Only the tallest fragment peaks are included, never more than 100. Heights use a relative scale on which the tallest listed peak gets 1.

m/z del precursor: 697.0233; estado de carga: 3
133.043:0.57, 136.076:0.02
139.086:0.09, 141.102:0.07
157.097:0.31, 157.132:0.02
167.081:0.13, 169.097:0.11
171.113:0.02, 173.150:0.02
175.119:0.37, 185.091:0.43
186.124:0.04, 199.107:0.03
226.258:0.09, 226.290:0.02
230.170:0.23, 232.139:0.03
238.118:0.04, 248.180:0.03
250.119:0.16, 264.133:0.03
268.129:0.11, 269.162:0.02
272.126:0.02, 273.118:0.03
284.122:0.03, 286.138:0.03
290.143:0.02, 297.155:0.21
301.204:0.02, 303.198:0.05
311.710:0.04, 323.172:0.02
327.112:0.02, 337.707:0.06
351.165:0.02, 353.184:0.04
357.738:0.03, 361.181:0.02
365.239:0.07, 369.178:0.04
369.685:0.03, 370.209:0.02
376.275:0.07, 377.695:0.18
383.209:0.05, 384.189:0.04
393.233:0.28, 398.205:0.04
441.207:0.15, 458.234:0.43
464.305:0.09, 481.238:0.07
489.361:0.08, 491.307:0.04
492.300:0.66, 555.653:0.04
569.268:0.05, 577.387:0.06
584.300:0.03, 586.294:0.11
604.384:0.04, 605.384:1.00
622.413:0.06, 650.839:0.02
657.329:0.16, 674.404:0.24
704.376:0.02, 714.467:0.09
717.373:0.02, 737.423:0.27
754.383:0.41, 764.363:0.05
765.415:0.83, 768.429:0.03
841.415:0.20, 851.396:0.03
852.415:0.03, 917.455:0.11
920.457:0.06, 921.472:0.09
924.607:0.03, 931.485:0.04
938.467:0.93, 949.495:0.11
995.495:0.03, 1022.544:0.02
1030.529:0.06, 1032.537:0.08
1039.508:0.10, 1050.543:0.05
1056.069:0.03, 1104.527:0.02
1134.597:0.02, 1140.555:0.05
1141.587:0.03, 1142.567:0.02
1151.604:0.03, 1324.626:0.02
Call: (+229.16)-YVLC(+57.02)PSTTPSPAQPADR
Estimated probability: 0.99
Molecular formula: C88[13C]4H146N23[15N]O29S | Precursor mass error: -1.5 ppm | Organism: Homo sapiens | Observed mass: 2088.048 Da | Order not fixed by the main ion series: P5-S6
Fragment annotation:
133.043 → immonium C(cam)
136.076 → immonium Y
141.102 → internal PA-CO
157.097 → internal PS-CO
167.081 → internal PS-H2O
169.097 → internal PA
171.113 → internal TP-CO
175.119 → y1
185.091 → internal PS
199.107 → internal TP
230.170 → whole tag
268.129 → internal PST-H2O
273.118 → y2-NH3
284.122 → internal PAD
286.138 → internal PST
290.143 → y2
297.155 → internal PAQ
361.181 → y3
365.239 → a1
369.178 → y7-NH3^2+
377.695 → y7^2+
384.189 → internal SPAQ
393.233 → b1
441.207 → y4-NH3
458.234 → y4
464.305 → a2
481.238 → internal PSPAQ
492.300 → b2
569.268 → y5-NH3
577.387 → a3
586.294 → y5
605.384 → b3
657.329 → y6
737.423 → a4
754.383 → y7
765.415 → b4
841.415 → y8
920.457 → y9-H2O
931.485 → b6-H2O
938.467 → y9
949.495 → b6
1022.544 → a7
1032.537 → b7-H2O
1039.508 → y10
1050.543 → b7
1140.555 → y11
1151.604 → b8

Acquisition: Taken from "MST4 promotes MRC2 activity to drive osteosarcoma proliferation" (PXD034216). The sample comes from Homo sapiens. Sample conditions: strain: SaOS-2; material: osteosarcoma cells; tmt mix: MST4 overexpression and empty vector control, three replicates each. Cleavage enzyme: trypsin. Instrument: Orbitrap Fusion (fragmentation by HCD).